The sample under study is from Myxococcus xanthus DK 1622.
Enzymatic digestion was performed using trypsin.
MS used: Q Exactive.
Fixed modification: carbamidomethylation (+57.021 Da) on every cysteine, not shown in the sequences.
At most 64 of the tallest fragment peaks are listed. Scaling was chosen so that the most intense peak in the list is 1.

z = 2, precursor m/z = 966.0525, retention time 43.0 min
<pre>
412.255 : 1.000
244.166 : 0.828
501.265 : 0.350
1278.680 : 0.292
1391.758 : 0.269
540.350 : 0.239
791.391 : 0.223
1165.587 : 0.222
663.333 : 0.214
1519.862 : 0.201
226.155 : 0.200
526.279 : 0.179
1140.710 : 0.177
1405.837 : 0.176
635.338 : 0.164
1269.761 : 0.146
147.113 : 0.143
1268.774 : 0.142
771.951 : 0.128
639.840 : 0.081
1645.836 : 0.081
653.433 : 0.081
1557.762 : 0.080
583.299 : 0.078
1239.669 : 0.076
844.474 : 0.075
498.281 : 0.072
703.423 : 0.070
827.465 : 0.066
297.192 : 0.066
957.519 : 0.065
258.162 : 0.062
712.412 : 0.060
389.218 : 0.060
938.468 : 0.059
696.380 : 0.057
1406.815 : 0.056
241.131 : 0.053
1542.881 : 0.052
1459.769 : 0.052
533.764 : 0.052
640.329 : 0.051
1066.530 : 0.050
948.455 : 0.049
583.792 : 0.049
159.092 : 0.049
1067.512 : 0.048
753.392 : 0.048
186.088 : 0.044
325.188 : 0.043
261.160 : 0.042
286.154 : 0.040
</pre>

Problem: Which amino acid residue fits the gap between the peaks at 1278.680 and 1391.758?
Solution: For a gap of 113.078, the match is leucine or isoleucine (L/I), with residue mass 113.084.

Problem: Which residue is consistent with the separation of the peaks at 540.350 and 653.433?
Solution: For a gap of 113.083, the match is leucine or isoleucine (L/I), with residue mass 113.084.

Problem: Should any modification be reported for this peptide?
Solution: None to report.

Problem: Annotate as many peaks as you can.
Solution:
147.113: y1 +K
244.166: y2 +P
412.255: y4 +PA
540.350: y5 +K
653.433: y6 +L
1140.710: y10
1268.774: y11 +Q
1405.837: y12 +H
703.423: y12^2
1542.881: y13 +H
771.951: y13^2
261.160: b2 +LF
389.218: b3 +Q
526.279: b4 +H
663.333: b5 +H
791.391: b6 +Q
938.468: b7 +F
1066.530: b8 +Q
533.764: b8^2
1165.587: b9 +V
583.299: b9^2
1278.680: b10 +I
639.840: b10^2
1391.758: b11 +L
696.380: b11^2
1519.862: b12 +K
844.474: b14^2 +PA
226.155: y2-H2O
297.192: y3-H2O
827.465: y14-NH3^2
498.281: a4
635.338: a5

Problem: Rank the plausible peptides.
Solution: LFQHHQFQVILKPAPK [almost certain]

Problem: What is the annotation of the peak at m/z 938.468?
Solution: m/z 938.468: b7, the first 7 residues (LFQHHQF), charge 1+.

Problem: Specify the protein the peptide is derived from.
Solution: Glycine--tRNA ligase alpha subunit (glyQ, Q1D7S0), residues 71 to 86.